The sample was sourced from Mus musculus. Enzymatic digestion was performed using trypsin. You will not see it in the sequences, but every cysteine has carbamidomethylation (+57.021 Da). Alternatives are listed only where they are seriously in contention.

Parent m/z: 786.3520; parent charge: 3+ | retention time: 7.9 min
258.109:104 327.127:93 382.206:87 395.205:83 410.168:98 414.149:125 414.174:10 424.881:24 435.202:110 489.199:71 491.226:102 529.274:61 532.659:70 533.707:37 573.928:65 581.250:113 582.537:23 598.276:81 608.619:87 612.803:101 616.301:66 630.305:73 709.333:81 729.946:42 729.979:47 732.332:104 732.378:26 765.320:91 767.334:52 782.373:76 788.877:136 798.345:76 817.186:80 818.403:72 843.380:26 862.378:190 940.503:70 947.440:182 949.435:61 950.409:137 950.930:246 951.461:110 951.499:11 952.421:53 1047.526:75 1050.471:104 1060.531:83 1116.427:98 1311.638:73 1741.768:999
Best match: EQSISAPSSCSYLESTTSSHAK, high
Calculated monoisotopic mass: 2356.0489 Da | Error: -6.2 ppm | Share of listed intensity explained: 44% | Backbone bonds with an ion: 7 of 21 | Source protein: WD repeat-containing protein 62 (Wdr62, Q3U3T8) | Residues: 1207-1228 | Organism: Mus musculus | Precursor neutral mass: 2356.034 Da | Order taken from the database: E1-Q2, S3-I4, S5-A6, P7-Y12, S15-T17, S18-K22
Peaks accounted for: 258.109 b2 | 327.127 b3-18 | 529.274 y5 | 598.276 b6-18 | 616.301 b6 | 782.373 b8-18 | 818.403 y8 | 862.378 y16-18^2 | 947.440 y9 | 950.409 y18^2 | 1050.471 y20^2 | 1060.531 y10 | 1741.768 y16